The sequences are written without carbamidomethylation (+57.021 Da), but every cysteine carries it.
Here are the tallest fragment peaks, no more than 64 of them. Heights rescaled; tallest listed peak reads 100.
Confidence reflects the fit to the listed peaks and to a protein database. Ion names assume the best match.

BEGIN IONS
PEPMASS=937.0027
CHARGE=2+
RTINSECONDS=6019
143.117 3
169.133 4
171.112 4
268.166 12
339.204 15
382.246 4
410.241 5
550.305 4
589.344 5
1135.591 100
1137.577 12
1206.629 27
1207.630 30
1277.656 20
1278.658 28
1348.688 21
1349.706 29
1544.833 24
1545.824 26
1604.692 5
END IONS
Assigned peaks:
- y5+, 589.344
- y11+, 1135.591
- y12+ +A, 1206.629
- y13+ +A, 1277.656
- y14+ +A, 1348.688
- y16+ +PV, 1544.833
- b2+ +AV, 171.112
- a2+, 143.117
- int PVA, 268.166
- int PVAA, 339.204
- int PVAAA, 410.241
- y12+ 13C, 1207.630
- y13+ 13C, 1278.658
- y16+ 13C, 1545.824
Potential peptides: {"AVGTPVAAAPSSGFAPGFLR": "good, 90%"}
Modified residues: none | Bond coverage: 7 of 19 | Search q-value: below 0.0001 | Protein match: mRNA decay activator protein ZFP36L2 (ZFP36L2, P47974) | Location: 35-54 | Organism: Homo sapiens | Residues whose order the peaks leave open: A1-V2, G3-T4, P5-V6, P10-A15, P16-R20

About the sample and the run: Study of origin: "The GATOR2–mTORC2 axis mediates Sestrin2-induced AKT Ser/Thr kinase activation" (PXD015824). Taxonomy: Homo sapiens. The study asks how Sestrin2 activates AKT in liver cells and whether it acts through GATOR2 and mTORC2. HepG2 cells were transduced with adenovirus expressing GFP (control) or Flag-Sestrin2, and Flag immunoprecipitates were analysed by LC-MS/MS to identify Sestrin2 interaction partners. Peptides were generated by digestion with trypsin. The instrument in this experiment was Orbitrap Fusion; ions were fragmented by HCD.